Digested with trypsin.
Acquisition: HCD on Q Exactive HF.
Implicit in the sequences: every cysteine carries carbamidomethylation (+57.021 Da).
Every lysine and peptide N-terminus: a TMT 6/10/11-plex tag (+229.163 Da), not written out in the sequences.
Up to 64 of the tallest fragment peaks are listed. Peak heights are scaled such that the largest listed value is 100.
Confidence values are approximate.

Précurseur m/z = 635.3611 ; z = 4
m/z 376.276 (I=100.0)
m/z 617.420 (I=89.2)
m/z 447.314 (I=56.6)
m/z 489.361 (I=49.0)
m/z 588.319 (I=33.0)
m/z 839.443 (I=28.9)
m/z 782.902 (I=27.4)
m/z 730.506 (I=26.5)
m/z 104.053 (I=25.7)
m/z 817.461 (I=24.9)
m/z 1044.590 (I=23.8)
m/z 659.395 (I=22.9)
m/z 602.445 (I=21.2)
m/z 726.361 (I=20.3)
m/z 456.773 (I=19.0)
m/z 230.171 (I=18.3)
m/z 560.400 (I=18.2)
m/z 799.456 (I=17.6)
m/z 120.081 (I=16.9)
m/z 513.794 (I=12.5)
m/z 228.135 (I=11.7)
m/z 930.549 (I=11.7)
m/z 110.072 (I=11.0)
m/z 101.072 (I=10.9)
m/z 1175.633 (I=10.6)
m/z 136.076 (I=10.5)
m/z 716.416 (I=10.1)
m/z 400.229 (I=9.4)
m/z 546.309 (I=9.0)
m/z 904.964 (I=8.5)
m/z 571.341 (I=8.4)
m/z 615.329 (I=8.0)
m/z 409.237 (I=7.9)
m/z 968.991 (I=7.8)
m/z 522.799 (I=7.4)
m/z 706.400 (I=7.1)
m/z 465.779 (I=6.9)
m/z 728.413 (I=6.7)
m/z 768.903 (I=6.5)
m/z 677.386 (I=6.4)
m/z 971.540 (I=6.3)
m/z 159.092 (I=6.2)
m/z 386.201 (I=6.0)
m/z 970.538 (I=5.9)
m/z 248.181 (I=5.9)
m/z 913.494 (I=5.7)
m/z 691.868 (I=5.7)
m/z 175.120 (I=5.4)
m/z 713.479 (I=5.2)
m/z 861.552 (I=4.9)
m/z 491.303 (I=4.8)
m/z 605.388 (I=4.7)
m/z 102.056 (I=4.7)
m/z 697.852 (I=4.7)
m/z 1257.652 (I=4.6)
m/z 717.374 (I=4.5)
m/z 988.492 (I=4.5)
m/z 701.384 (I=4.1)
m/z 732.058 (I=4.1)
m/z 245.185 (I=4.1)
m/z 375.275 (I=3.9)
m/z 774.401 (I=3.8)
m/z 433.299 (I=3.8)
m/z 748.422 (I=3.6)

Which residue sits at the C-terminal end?
Lysine, K.

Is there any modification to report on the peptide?
No, none.

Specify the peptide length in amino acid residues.
Number of residues: 18.

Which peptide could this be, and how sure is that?
NLNLNDESQHGLLMQLLK
Confidence in the match: probable, 95%

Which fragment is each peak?
imm. Q (101.072), imm. E (102.056), imm. M (104.053), imm. H (110.072), intact tag (230.171), y2++ (245.185), y1+ (376.276), y2+ (489.361), b3+ (571.341), y3+ (602.445), b10++ (697.852), y4-NH3+ (713.479), b11++ (726.361), y4+ (730.506), b12++ (782.902), b13++ (839.443), y5+ (861.552), b14++ (904.964), b6+ (913.494), b15++ (968.991)
Probably mixed in: TNTIGTLNMLGLAK (3+), giving y2+ (447.314), b3+ (546.309), y3+ (560.400), y4+ (617.420), b4+ (659.395), b5+ (716.416), b6+ (817.461), b7+ (930.549), b8+ (1044.590), b9+ (1175.633)